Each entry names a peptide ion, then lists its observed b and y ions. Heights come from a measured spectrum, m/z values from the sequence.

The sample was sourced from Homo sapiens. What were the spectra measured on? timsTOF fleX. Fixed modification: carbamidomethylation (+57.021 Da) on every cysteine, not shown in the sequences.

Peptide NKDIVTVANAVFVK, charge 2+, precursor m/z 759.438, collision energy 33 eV
358.172 | 48 b3
393.250 | 37 y3
471.256 | 53 b4
570.325 | 36 b5
671.372 | 65 b6
677.398 | 29 y6
748.435 | 100 y7
770.441 | 63 b7
841.478 | 47 b8
847.504 | 18 y8
948.551 | 59 y9
955.521 | 36 b9
1026.558 | 35 b10
1047.620 | 42 y10
1125.626 | 19 b11
1160.704 | 7 y11
1275.731 | 30 y12

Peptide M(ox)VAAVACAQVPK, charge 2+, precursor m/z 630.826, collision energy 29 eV
247.111 | 82 b2
318.148 | 49 b3
389.185 | 50 b4
488.254 | 63 b5
542.330 | 54 y5
559.291 | 52 b6
702.360 | 54 y6
719.321 | 12 b7
773.397 | 48 y7
790.359 | 66 b8
872.466 | 47 y8
918.417 | 100 b9
943.503 | 75 y9
1014.540 | 36 y10
1017.486 | 10 b10

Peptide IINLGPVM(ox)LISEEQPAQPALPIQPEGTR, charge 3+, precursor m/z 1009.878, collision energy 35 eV
333.188 | 55 y3
449.243 | 78 y8++
511.324 | 49 b5
559.283 | 74 y5
589.830 | 100 y11++
653.859 | 99 y12++
687.342 | 68 y6
707.445 | 66 b7
737.904 | 76 y14++
854.480 | 47 b8
897.479 | 51 y8
974.492 | 44 y18++
1010.563 | 10 y9
1080.649 | 21 b10
1167.681 | 26 b11
1178.653 | 48 y11
1259.155 | 77 y23++
1306.711 | 28 y12
1553.824 | 13 b14

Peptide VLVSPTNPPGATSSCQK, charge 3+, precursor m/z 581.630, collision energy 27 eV
516.743 | 18 y10++
522.234 | 26 y4
597.361 | 58 b6
609.266 | 19 y5
672.814 | 100 y13++
710.314 | 49 y6
711.404 | 47 b7
716.330 | 53 y14++
765.865 | 49 y15++
781.351 | 49 y7
822.406 | 52 y16++
838.372 | 45 y8
935.425 | 44 y9
962.531 | 69 b10
1032.478 | 45 y10
1146.521 | 45 y11

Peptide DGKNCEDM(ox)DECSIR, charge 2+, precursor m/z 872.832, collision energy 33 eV
375.235 | 100 y3
415.194 | 56 b4
535.266 | 67 y4
819.294 | 30 b7
1081.356 | 33 b9
1210.399 | 55 b10

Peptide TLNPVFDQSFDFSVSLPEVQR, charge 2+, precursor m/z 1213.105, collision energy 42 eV
402.246 | 81 y3
525.303 | 66 b5
531.289 | 81 y4
628.341 | 60 y5
672.372 | 85 b6
741.425 | 100 y6
787.398 | 63 b7
828.457 | 13 y7
915.457 | 59 b8
1002.489 | 13 b9
1014.558 | 100 y9
1161.626 | 38 y10
1276.653 | 37 y11
1411.653 | 66 b12
1423.722 | 13 y12
1498.685 | 44 b13
1684.785 | 13 b15

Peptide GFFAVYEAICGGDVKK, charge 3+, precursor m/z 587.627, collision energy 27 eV
603.346 | 62 y6
620.306 | 12 y11++
669.840 | 72 y12++
705.358 | 92 y13++
763.377 | 45 y7
778.893 | 76 y14++
814.377 | 13 b7
876.461 | 13 y8
947.498 | 100 y9
1076.541 | 26 y10
1239.604 | 29 y11

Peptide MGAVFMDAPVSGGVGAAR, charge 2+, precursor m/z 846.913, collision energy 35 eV
260.106 | 53 b3
374.215 | 46 y4
587.326 | 43 y7
637.284 | 9 b6
752.311 | 44 b7
823.348 | 18 b8
870.479 | 43 y10
941.516 | 100 y11
1056.543 | 47 y12
1334.652 | 56 y14

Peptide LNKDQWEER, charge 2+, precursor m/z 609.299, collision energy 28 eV
356.229 | 52 b3
471.256 | 100 b4
599.315 | 26 b5
619.283 | 9 y4
747.342 | 50 y5
862.369 | 46 y6
914.437 | 9 b7
990.464 | 21 y7
1043.479 | 9 b8
1104.507 | 45 y8